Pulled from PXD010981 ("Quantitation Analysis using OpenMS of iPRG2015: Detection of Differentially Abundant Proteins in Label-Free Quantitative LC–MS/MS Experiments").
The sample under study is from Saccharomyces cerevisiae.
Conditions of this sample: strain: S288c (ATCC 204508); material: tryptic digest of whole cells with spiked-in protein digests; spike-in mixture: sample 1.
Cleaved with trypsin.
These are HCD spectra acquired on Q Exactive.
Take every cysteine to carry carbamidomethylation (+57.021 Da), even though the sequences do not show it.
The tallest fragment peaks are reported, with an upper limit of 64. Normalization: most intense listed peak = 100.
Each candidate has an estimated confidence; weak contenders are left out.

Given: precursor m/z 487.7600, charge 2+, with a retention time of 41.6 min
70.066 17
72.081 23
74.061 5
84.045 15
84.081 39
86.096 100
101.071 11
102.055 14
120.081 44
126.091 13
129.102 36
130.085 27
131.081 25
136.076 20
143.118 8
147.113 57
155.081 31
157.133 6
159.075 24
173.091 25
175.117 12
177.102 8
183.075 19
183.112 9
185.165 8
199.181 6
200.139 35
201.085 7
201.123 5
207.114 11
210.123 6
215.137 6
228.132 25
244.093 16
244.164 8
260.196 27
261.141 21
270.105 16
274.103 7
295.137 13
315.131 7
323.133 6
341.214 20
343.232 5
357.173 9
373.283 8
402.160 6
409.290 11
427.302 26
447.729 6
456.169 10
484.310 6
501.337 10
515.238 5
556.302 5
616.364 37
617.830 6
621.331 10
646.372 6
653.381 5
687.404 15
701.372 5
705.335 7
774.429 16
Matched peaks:
86.096  imm(L/I)
147.113  y1+
84.081  imm(K-NH3)
616.364  y5+
129.102  y1-H2O+
260.196  y2+
130.085  y1-NH3+
173.091  a2+
183.075  b2-H2O+
774.429  y7+
270.105  b3-H2O+
687.404  y6+
84.045  imm(E-H2O)
102.055  a1+
101.071  imm(Q)
501.337  y4+
456.169  b5-H2O+
357.173  internal DQI
373.283  y3+
274.103  internal SAD
315.131  internal ADQ
201.085  b2+
402.160  internal SADQ
484.310  y4-NH3+
First choice: EASADQILK (prob. 99%)
Elemental formula: C41H71N11O16
Calculated mass: 973.5080 Da
Precursor mass error: -2.6 ppm
Bonds covered: 7 of 8
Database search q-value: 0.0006
Protein match: DNA topoisomerase 2 (TOP2, P06786)
Protein's organism: Saccharomyces cerevisiae
Neutral mass: 973.505 Da